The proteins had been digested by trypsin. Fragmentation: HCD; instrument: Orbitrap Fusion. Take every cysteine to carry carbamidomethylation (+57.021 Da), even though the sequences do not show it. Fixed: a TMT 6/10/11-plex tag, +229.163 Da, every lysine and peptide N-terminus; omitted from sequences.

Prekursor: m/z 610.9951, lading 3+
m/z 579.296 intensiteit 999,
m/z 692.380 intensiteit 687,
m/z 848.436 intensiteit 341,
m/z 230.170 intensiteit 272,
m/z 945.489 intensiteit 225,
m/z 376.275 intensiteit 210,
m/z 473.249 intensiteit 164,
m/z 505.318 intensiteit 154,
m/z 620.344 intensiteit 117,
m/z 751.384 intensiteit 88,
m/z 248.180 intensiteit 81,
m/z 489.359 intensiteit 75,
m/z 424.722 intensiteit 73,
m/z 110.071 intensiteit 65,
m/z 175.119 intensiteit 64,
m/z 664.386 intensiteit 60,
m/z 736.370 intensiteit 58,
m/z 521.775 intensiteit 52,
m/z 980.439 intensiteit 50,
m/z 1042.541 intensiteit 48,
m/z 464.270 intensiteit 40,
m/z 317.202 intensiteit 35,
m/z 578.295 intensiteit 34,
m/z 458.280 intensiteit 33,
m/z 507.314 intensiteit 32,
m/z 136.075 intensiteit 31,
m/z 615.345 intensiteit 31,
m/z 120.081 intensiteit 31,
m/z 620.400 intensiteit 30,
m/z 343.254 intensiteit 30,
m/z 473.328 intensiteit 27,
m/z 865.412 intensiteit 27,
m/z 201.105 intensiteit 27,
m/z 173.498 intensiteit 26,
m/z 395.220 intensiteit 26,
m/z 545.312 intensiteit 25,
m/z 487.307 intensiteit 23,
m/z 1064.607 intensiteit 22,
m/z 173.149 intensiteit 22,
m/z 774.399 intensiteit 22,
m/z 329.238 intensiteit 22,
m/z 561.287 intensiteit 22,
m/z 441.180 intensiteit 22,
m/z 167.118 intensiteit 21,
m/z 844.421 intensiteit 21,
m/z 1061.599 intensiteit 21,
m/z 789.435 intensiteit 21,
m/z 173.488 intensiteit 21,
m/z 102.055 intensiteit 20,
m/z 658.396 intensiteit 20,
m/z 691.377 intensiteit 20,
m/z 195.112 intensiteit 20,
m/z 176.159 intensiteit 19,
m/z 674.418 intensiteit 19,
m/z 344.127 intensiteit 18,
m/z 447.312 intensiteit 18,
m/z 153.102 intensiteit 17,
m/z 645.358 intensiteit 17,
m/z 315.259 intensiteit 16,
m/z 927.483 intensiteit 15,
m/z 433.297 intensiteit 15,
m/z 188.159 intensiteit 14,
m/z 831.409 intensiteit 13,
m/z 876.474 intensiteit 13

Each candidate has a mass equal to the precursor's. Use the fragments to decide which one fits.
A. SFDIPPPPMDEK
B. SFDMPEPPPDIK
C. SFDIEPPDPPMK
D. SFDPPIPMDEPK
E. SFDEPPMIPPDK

Choice A, SFDIPPPPMDEK. How many b and y ions match? 15 for A, 5 for B, 6 for C, 9 for D and 4 for E.

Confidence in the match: 99%
Fragment annotation: {"102.055": "imm(E)", "120.081": "imm(F)", "167.118": "internal PP-CO", "195.112": "internal PP", "230.170": "cleaved tag", "317.202": "b1", "344.127": "internal PMD", "376.275": "y1", "424.722": "y5(2+)", "441.180": "internal PPMD", "464.270": "b2", "473.249": "y6(2+)", "487.307": "y2-H2O", "505.318": "y2", "521.775": "y7(2+)", "561.287": "b3-H2O", "579.296": "b3", "620.344": "y3", "664.386": "a4", "692.380": "b4", "751.384": "y4", "789.435": "b5", "831.409": "y5-NH3", "848.436": "y5", "927.483": "y6-H2O", "945.489": "y6", "1042.541": "y7"}
Looks chimeric with: ISDLLSSVR/2 at m/z 609.87, with y1 175.119, b3 545.312, b4 658.396, y6 674.418, y8 876.474